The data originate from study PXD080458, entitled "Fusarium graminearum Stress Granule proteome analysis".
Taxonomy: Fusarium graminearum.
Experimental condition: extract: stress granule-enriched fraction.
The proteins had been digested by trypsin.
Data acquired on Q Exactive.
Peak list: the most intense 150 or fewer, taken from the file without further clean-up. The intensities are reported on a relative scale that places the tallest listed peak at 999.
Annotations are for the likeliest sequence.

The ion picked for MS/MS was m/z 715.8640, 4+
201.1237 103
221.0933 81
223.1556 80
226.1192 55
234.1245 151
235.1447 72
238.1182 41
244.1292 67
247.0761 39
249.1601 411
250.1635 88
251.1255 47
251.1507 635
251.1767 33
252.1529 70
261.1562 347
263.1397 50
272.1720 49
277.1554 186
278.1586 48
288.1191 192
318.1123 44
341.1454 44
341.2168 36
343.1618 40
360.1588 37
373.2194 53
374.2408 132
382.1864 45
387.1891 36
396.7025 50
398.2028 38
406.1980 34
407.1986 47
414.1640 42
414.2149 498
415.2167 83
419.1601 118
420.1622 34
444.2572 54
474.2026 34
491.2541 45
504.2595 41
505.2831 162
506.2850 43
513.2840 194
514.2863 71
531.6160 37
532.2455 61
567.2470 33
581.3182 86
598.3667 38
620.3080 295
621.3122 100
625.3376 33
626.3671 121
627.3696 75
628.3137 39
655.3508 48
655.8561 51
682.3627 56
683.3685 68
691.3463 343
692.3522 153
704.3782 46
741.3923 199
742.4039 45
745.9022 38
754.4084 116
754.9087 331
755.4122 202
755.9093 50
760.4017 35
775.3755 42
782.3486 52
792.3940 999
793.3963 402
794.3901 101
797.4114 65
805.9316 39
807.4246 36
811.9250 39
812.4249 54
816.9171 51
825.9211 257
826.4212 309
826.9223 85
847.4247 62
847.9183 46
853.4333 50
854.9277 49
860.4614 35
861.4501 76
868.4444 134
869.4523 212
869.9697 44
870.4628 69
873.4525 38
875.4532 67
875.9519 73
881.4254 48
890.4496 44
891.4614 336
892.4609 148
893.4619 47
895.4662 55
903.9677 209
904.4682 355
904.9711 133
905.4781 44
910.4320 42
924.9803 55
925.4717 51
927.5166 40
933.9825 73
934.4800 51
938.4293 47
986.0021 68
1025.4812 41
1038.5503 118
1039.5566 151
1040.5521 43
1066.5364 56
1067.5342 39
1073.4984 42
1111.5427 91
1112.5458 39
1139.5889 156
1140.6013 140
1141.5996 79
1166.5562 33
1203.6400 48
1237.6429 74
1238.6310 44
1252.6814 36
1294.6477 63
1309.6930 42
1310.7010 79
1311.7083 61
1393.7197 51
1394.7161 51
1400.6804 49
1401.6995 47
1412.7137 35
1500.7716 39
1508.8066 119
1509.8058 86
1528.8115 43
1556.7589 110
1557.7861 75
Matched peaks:
| m/z | ion |
|---|---|
| 261.16 | y(2) +NK |
| 374.24 | y(3) +I |
| 505.28 | y(4) +M |
| 620.31 | y(5) +D |
| 691.35 | y(6) +A |
| 792.39 | y(7) +T |
| 396.70 | y(7)++ |
| 891.46 | y(8) +V |
| 1111.54 | y(10) +GY |
| 251.15 | b(2) +IH |
| 414.21 | b(3) +Y |
| 513.28 | b(4) +V |
| 626.37 | b(5) +L |
| 741.39 | b(6) +D |
| 625.34 | b(11)++ |
| 797.41 | b(14)++ +WTG |
| 825.92 | b(15)++ +G |
| 875.45 | b(16)++ +V |
| 903.97 | b(17)++ +G |
| 244.13 | y(2)-NH3 |
| 873.45 | y(8)-H2O |
| 816.92 | b(15)-H2O++ |
| 223.16 | a(2) |
| 201.12 | int. VT |
| 221.09 | int. GY |
| 235.14 | int. YV-CO |
| 247.08 | int. DM |
| 263.14 | int. YV |
| 288.12 | int. TAD |
| 318.11 | int. ADM |
| 360.16 | int. DMI |
| 387.19 | int. VTAD |
| 419.16 | int. TADM |
| 474.20 | int. EGWT |
| 491.25 | int. YVLD |
| 252.15 | b(2) isotope |
| 415.22 | b(3) isotope |
| 420.16 | int. TADM isotope |
| 506.29 | y(4) isotope |
| 514.29 | b(4) isotope |
| 621.31 | y(5) isotope |
| 627.37 | b(5) isotope |
| 692.35 | y(6) isotope |
| 793.40 | y(7) isotope |
| 826.42 | b(15)++ isotope |
| 826.92 | b(15)++ 2nd isotope |
| 875.95 | b(16)++ isotope |
| 892.46 | y(8) isotope |
| 893.46 | y(8) 2nd isotope |
| 904.47 | b(17)++ isotope |
| 904.97 | b(17)++ 2nd isotope |
| 905.48 | b(17)++ 3rd isotope |
| 1112.55 | y(10) isotope |
Proposed peptide: IHYVLDKPPEGWTGGVGYVTADMINK - firm, 99%
PTMs: none; Calculated mass: 2859.4266 Da; Protein match: NADH-cytochrome b5 reductase (FUG_LOCUS245042, A0A2H3FXS3); Position in protein: 241-266; Organism: Gibberella zeae; Precursor neutral mass: 2859.427 Da; Order taken from the database: I1-H2, K7-G11, W12-G14, N25-K26
Likely interfering peptide: YLEAGTPTGLTGLWTHATPR (3+, m/z 714.70): y(2) 272.17, b(2) 277.16, y(3) 373.22, b(3) 406.20, y(4) 444.26, y(5) 581.32, y(6) 682.36, y(7) 868.44, y(9) 1038.55, y(11) 1252.68